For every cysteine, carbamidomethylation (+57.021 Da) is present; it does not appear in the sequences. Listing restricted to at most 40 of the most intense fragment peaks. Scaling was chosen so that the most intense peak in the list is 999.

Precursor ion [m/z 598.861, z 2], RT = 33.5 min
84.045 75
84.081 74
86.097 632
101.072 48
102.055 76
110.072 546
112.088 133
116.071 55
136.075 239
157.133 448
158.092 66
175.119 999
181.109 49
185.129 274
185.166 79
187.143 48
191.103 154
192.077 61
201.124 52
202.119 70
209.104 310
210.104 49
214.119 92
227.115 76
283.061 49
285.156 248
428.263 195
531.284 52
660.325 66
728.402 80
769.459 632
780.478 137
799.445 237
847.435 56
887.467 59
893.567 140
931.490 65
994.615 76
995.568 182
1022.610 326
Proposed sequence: ALSRPLAALER 99%
Calculated monoisotopic mass: 1195.7037 Da | Precursor neutral mass: 1195.707 Da | Residues the ladder does not order: A1-L2, S3-R4, P5-A8
Labelled peaks: {"y1": 175.119, "imm(L/I)": 86.097, "y7": 769.459, "a2": 157.133, "b10": 1022.610, "b2": 185.129, "b4": 428.263, "y9-17": 995.568, "b9": 893.567, "b8": 780.478, "imm(R-17)": 112.088, "imm(E)": 102.055, "imm(E-18)": 84.045, "y1-17": 158.092, "LS internal": 201.124}

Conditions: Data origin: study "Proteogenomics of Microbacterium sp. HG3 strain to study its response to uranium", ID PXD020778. This one is from Microbacterium sp. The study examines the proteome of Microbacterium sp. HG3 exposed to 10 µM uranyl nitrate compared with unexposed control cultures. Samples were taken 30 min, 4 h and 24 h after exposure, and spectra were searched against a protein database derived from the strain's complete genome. Conditions of this sample: strain: HG3. enzyme=trypsin. These spectra were measured on Q Exactive HF.